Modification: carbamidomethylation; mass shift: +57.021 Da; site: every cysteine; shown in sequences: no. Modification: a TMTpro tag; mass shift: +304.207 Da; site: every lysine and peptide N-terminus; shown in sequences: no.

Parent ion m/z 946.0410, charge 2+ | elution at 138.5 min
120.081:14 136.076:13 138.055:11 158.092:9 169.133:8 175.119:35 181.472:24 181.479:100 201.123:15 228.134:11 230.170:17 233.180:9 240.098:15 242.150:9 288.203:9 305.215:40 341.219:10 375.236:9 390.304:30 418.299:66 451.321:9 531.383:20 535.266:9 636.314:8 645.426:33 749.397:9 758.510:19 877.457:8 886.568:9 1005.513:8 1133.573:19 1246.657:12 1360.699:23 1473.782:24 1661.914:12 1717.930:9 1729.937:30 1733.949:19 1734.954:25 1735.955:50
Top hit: LLNIQQQLTCSLR (very strong, 99%)
Molecular formula: C75[13C]7H144N22[15N]2O24S; Precursor error: -0.4 ppm; Bond coverage: 12 of 12; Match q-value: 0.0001
Annotation:
418.299,b1
305.215,tag ion
175.119,y1
645.426,b3
390.304,a1
1473.782,y12
1360.699,y11
531.383,b2
758.510,b4
1133.573,y9
201.123,SL internal
1246.657,y10
228.134,LN internal
341.219,LNI internal
749.397,y6
242.150,IQ internal
158.092,y1-NH3
375.236,y3
886.568,b5
288.203,y2
535.266,y4
636.314,y5
877.457,y7
1005.513,y8

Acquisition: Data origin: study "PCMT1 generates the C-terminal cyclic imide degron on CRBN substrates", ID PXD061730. Species in the dataset: Homo sapiens and Mus musculus. Sample details: run type: fraction series; material: hippocampus; tmt channels: wild type and Crbn knockout mice (4 each); fraction: 14. The digest was prepared with trypsin. Instrument and fragmentation method: Orbitrap Eclipse, HCD.